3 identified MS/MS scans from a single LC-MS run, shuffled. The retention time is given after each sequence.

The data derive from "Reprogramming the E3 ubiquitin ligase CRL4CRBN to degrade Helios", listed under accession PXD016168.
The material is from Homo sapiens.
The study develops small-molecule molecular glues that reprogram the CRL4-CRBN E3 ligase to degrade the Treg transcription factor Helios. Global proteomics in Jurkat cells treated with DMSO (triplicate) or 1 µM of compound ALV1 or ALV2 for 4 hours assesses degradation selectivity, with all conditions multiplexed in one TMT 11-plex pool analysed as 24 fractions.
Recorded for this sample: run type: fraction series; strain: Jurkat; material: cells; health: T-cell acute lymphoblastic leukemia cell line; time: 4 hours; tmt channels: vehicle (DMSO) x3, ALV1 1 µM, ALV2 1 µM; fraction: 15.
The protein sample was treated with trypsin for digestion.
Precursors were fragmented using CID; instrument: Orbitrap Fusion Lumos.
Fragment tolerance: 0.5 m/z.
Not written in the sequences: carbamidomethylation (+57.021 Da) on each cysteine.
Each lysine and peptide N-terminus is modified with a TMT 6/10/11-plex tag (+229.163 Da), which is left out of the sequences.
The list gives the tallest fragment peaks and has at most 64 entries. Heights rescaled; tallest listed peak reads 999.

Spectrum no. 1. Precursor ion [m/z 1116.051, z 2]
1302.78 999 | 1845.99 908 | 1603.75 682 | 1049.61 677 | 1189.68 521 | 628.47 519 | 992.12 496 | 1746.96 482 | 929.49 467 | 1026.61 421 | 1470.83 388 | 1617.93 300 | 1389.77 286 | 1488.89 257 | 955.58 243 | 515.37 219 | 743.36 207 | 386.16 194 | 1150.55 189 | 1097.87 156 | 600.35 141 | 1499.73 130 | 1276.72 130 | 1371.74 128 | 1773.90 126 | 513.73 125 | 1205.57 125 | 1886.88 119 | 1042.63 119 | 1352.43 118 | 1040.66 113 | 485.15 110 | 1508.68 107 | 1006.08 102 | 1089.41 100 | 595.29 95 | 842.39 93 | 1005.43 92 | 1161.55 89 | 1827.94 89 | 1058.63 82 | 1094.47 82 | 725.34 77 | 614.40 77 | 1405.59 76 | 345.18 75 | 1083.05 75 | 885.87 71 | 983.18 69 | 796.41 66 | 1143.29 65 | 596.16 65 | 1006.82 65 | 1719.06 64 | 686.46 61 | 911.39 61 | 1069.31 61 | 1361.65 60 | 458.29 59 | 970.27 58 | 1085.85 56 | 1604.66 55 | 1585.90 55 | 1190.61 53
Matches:
1. DLGLPTEAYISVEEVHDD 99%
Marked peaks:
386.16  y3
485.15  y4
614.40  y5
743.36  y6
842.39  y7
929.49  y8
1042.63  y9
1205.57  y10
1276.72  y11
1405.59  y12
1603.75  y14
1773.90  y16
1886.88  y17
345.18  b1
458.29  b2
515.37  b3
628.47  b4
955.58  b7
1026.61  b8
1189.68  b9
1302.78  b10
1389.77  b11
1488.89  b12
1617.93  b13
1746.96  b14
1845.99  b15
992.12  b16^2
1049.61  b17^2
725.34  y6-18
911.39  y8-18
1585.90  y14-18
1371.74  b11-18
1470.83  b12-18
1827.94  b15-18
1719.06  a14
1190.61  b9 13C
1604.66  y14 13C
Recorded at 168.2 min

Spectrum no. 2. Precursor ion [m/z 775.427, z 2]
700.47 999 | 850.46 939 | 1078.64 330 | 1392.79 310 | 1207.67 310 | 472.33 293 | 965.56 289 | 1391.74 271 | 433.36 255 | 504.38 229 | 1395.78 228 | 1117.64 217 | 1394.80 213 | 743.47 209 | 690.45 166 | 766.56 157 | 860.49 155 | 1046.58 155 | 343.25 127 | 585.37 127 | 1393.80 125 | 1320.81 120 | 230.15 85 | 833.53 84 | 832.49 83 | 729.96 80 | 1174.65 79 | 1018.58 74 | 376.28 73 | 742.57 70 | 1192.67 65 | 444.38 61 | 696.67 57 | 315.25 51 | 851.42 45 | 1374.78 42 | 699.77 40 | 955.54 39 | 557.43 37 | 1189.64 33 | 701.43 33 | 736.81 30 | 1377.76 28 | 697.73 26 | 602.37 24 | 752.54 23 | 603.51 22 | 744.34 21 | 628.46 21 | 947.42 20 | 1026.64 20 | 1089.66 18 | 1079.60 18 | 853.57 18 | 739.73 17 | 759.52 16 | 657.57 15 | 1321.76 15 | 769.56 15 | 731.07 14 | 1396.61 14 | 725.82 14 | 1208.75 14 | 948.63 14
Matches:
1. LELDCWAGK 99%
Marked peaks:
376.28  y1
433.36  y2
504.38  y3
690.45  y4
850.46  y5
965.56  y6
1078.64  y7
1207.67  y8
343.25  b1
472.33  b2
585.37  b3
700.47  b4
860.49  b5
1046.58  b6
1117.64  b7
1174.65  b8
833.53  y5-17
947.42  y6-18
1189.64  y8-18
315.25  a1
444.38  a2
557.43  a3
1018.58  a6
832.49  a5 or y5-18
766.56  precursor-18^2
701.43  b4 13C
851.42  y5 13C
1079.60  y7 13C
1208.75  y8 13C
Recorded at 135.1 min

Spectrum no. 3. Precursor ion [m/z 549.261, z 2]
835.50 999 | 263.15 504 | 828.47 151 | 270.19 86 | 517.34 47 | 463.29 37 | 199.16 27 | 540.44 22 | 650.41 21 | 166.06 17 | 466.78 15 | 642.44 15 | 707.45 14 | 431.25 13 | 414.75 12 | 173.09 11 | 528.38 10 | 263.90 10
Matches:
1. FSDAGQPM(+15.99) 99%
Marked peaks:
263.15  y2
650.41  b4
707.45  b5
835.50  b6
540.44  precursor-18^2
Recorded at 34.0 min